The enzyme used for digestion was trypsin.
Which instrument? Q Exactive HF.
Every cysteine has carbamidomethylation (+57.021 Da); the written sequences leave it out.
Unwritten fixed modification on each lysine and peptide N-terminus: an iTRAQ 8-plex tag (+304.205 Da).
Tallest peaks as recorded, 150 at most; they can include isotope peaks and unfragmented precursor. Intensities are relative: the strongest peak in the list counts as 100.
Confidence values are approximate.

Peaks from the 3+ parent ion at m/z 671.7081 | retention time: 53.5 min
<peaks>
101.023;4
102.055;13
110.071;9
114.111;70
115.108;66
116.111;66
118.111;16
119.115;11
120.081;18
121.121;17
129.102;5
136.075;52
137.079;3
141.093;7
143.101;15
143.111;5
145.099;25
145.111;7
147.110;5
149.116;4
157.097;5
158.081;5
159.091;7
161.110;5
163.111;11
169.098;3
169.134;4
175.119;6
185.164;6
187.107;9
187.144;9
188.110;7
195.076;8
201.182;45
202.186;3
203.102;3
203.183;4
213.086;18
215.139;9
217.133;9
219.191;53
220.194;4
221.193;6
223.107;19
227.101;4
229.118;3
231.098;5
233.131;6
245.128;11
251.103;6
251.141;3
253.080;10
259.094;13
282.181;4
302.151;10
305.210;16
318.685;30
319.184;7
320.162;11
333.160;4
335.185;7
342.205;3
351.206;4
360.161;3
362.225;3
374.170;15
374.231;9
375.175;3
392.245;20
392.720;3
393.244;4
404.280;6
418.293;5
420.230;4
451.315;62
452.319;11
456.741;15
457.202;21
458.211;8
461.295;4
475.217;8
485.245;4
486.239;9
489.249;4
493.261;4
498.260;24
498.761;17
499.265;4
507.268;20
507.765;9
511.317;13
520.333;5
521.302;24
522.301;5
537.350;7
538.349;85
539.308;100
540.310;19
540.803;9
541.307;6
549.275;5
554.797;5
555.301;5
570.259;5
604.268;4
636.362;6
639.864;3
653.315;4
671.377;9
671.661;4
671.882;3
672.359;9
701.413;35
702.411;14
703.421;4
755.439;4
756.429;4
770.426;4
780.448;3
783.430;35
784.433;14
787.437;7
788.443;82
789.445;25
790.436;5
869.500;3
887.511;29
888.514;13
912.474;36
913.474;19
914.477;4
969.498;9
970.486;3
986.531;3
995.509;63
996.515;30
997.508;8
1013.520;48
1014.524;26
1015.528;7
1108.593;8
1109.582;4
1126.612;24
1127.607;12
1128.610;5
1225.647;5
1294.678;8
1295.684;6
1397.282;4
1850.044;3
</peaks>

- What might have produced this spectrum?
  SFPFETLVSYSK, confident, 99%

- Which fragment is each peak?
  E immonium (102.055), tag reporter (114.111), tag reporter (115.108), tag reporter (116.111), tag reporter (118.111), tag reporter (119.115), tag reporter (121.121), Y immonium (136.075), Y immonium isotope (137.079), internal VS-H2O (169.098), internal VS (187.107), internal TL-CO (187.144), internal ET-CO (203.102), internal ET-H2O (213.086), internal TL (215.139), internal FP-CO (217.133), internal SY-CO (223.107), internal ET (231.098), internal FP (245.128), internal SY (251.103), whole tag (305.210), y3-H2O++ (342.205), y3++ (351.206), internal PFE (374.170), internal PFE isotope (375.175), b1 (392.245), y1 (451.315), y1 isotope (452.319), internal PFET (475.217), a2 (511.317), y2-H2O (520.333), b2-H2O (521.302), b2-H2O isotope (522.301), y2 (538.349), b2 (539.308), b2 isotope (540.310), b3 (636.362), y3 (701.413), y3 isotope (702.411), y3 2nd isotope (703.421), a4 (755.439), y4-H2O (770.426), b4 (783.430), b4 isotope (784.433), y4 (788.443), y4 isotope (789.445), y5-H2O (869.500), y5 (887.511), y5 isotope (888.514), b5 (912.474), b5 isotope (913.474), b5 2nd isotope (914.477), b6-H2O (995.509), b6-H2O isotope (996.515), b6 (1013.520), b6 isotope (1014.524), b6 2nd isotope (1015.528), b7-H2O (1108.593), b7 (1126.612), b7 isotope (1127.607), b7 2nd isotope (1128.610), b9-H2O (1294.678), b9-H2O isotope (1295.684)

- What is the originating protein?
  Oplophorus-luciferin 2-monooxygenase non-catalytic subunit (C7M84_006288, A0A3R7P4H1), residues 156 to 167.

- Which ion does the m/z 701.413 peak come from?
  The ion observed at m/z 701.413 is y3. It represents the last 3 residues (YSK), charge 1+.

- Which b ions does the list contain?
  b1, b2, b3, b4, b5, b6 and b7.